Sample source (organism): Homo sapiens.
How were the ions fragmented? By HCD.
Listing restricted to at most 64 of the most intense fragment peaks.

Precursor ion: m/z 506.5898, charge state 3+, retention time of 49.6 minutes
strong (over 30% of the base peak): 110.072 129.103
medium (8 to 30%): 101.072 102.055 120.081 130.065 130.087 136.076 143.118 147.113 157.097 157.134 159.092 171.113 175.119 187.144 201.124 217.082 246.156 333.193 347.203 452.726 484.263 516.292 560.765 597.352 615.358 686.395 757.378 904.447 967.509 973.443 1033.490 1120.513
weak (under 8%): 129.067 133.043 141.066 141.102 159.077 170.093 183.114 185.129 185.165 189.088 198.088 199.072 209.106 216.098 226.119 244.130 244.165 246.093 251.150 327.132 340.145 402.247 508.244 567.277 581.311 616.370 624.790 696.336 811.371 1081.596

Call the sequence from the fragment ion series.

A neutral mass of 1516.748 Da follows from the precursor at m/z 506.5898 with charge 3+.

y-ion ladder, read starting at the C-terminus, from H2O plus a proton (19.018):
y1 175.119: +156.101 = R
y2 246.156: +71.037 = A
y3 347.203: +101.047 = T
y4 484.263: +137.060 = H
y5 597.352: +113.089 = L/I
y6 757.378: +160.026 = C(+57.02)
y7 904.447: +147.069 = F
y8 1033.490: +129.043 = E
y9 1120.513: +87.023 = S
What is left from the last y ion to MH+: 397.24 = unidentified residues

From these steps alone: [397.24 Da]SEFC[Carbamidomethyl]LHTAR. Read L as L or I.

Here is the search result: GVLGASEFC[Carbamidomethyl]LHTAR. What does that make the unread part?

Gap 397.24 -> GVLGA (397.233)
The whole peptide comes to 1516.746 Da, against 1516.748 measured.

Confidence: almost certain
Peak assignments: internal GA-CO at 101.07 | imm(E) at 102.06 | imm(H) at 110.07 | imm(F) at 120.08 | internal GA at 129.07 | a2+ at 129.10 | imm(C(cam)) at 133.04 | internal AS-H2O at 141.07 | internal LG-CO at 143.12 | b2+ at 157.10 | internal AS at 159.08 | internal LG at 171.11 | y1+ at 175.12 | internal SE-CO at 189.09 | internal GAS-H2O at 198.09 | internal SE-H2O at 199.07 | internal GAS at 216.10 | internal SE at 217.08 | y2+ at 246.16 | internal LH at 251.15 | y3+ at 347.20 | y7++ at 452.73 | y4+ at 484.26 | y8-H2O++ at 508.24 | y9++ at 560.77 | y5+ at 597.35 | y11++ at 624.79 | y6+ at 757.38 | y7+ at 904.45 | y8+ at 1033.49 | y9+ at 1120.51